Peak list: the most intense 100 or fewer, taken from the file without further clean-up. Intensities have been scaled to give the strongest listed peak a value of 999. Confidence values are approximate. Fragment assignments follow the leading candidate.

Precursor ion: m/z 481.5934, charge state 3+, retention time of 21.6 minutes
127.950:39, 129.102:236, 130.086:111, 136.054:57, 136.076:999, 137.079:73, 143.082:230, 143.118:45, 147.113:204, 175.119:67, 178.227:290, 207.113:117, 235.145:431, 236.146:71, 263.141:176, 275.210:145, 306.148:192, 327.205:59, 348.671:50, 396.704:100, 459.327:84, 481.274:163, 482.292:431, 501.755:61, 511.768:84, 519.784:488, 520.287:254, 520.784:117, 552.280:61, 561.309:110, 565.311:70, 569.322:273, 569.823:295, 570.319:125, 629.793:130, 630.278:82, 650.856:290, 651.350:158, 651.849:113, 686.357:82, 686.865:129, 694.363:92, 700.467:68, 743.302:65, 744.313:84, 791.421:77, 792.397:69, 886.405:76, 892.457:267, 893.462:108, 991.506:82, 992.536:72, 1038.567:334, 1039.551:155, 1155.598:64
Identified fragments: y1-H2O (129.10) | y1-NH3 (130.09) | imm(Y) (136.08) | imm(Y) isotope (137.08) | b2 (143.08) | y1 (147.11) | YV-CO internal (235.15) | YV-CO internal isotope (236.15) | YV internal (263.14) | y2 (275.21) | b3 (306.15) | y4 (459.33) | y10++ (519.78) | y10++ isotope (520.29) | y10++ 2nd isotope (520.78) | y11++ (569.32) | y11++ isotope (569.82) | y11++ 2nd isotope (570.32) | y12++ (650.86) | y13++ (686.36) | y13++ isotope (686.87) | y6 (700.47) | b8 (743.30) | y10 (1038.57)
Peptide: AAYVGGSDLQALKK plus a sodium ion in place of a proton (+21.982 Da), site not determined [90%]

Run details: Derived from Pyropia haitanensis. Sample conditions: material: thalli; treatment: hydrated (control). The proteins had been digested by trypsin. Instrument: Orbitrap Fusion Lumos (fragmentation by HCD).